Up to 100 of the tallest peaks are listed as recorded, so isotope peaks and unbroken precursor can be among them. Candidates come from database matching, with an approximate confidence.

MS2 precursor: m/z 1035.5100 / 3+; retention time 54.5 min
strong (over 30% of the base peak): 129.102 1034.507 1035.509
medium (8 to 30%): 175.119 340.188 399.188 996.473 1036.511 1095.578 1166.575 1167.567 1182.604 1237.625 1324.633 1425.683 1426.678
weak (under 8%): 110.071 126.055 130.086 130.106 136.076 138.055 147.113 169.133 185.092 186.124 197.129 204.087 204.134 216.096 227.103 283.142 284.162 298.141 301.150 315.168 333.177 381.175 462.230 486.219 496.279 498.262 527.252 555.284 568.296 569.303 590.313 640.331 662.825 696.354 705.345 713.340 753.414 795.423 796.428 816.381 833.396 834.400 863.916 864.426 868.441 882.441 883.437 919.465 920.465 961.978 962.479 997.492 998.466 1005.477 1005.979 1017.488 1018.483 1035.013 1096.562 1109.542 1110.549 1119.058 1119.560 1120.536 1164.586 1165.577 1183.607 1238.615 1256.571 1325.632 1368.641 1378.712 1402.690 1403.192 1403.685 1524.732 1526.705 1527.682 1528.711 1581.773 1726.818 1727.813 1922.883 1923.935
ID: DGKPELLDQVSPVSDVTSAGLYQDKEEGK
Probability correct: 99%
Runners-up: nothing close
Modifications: none
Chemical formula: C133H214N34O51
Calculated mass: 3103.5197 Da
Precursor mass error: -3.7 ppm
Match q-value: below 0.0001
Measured neutral mass: 3103.508 Da
Order taken from the database: D1-K3, P4-E5, Q9-V10, P12-V13, S14-D15, K25-E26
Peak identities: 147.113 -> y1; 204.134 -> y2; 333.177 -> y3; 590.313 -> y5; 705.345 -> y6; 833.396 -> y7; 996.473 -> y8; 1109.542 -> y9; 555.284 -> y9 2+; 1166.575 -> y10; 1237.625 -> y11; 1324.633 -> y12; 662.825 -> y12 2+; 1425.683 -> y13; 713.340 -> y13 2+; 1524.732 -> y14; 1726.818 -> y16; 863.916 -> y16 2+; 961.978 -> y18 2+; 1005.477 -> y19 2+; 1119.058 -> y21 2+; 1402.690 -> y26 2+; 301.150 -> b3; 527.252 -> b5; 640.331 -> b6; 753.414 -> b7; 868.441 -> b8; 1095.578 -> b10; 1182.604 -> b11; 1378.712 -> b13; 129.102 -> y1-H2O; 130.086 -> y1-NH3; 186.124 -> y2-H2O; 315.168 -> y3-H2O; 816.381 -> y7-NH3; 283.142 -> b3-H2O; 381.175 -> b4-NH3; 1164.586 -> b11-H2O; 882.441 -> b17-NH3 2+; 1035.509 -> parent 3+; 169.133 -> internal PV-CO; 185.092 -> internal SP; 197.129 -> internal PV; 216.096 -> internal SAG; 227.103 -> internal PE; 284.162 -> internal VSP; 340.188 -> internal PEL; 399.188 -> internal PVSD; 568.296 -> internal PELLD; 696.354 -> internal PELLDQ; 136.076 -> Imm-Y; 130.106 -> y1-H2O 13C; 569.303 -> internal PELLD 13C; 834.400 -> y7 13C; 962.479 -> y18 2+ 13C; 1005.979 -> y19 2+ 13C; 1110.549 -> y9 13C; 1119.560 -> y21 2+ 13C; 1183.607 -> b11 13C; 1325.632 -> y12 13C; 1403.192 -> y26 2+ 13C; 1403.685 -> y26 2+ 13C2; 1426.678 -> y13 13C; 1727.813 -> y16 13C

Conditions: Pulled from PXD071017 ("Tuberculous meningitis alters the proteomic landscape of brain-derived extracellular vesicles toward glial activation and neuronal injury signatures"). Biological source: Oryctolagus cuniculus. The sample: material: brain-derived extracellular vesicles. Digestion enzyme: trypsin. The mass spectrometer was Orbitrap Exploris 240.